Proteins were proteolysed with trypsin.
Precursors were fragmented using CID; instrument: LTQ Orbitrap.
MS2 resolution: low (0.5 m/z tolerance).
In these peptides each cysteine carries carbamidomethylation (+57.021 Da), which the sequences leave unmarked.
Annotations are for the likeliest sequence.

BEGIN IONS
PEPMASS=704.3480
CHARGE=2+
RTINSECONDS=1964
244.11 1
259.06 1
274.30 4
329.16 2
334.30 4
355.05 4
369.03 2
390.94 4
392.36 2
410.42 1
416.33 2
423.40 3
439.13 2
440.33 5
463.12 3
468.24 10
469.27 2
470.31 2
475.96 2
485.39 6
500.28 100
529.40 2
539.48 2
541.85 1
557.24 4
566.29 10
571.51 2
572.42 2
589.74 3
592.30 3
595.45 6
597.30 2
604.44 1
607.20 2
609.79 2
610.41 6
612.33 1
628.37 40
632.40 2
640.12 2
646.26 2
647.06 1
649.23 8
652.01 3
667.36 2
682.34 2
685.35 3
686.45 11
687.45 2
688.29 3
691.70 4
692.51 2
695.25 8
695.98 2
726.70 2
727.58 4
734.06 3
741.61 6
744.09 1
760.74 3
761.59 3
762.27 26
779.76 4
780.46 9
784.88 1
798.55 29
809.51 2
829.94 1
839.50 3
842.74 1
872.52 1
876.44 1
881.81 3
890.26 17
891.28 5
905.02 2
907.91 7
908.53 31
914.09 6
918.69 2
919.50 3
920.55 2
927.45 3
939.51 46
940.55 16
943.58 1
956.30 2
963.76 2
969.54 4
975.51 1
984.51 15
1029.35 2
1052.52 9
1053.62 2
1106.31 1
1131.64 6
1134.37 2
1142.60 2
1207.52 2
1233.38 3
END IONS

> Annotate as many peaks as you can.
274.30 (y(2)), 500.28 (y(4)), 628.37 (y(5)), 741.61 (y(6)), 798.55 (y(7)), 927.45 (y(8)), 984.51 (y(9)), 1131.64 (y(10)), 566.29 (y(10)²⁺), 780.46 (b(7)), 908.53 (b(8)), 592.30 (b(5)-H2O), 649.23 (b(6)-H2O), 762.27 (b(7)-H2O)

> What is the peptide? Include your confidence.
{"EFFGEGLQPEVR": "confident"}

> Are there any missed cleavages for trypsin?
No, none.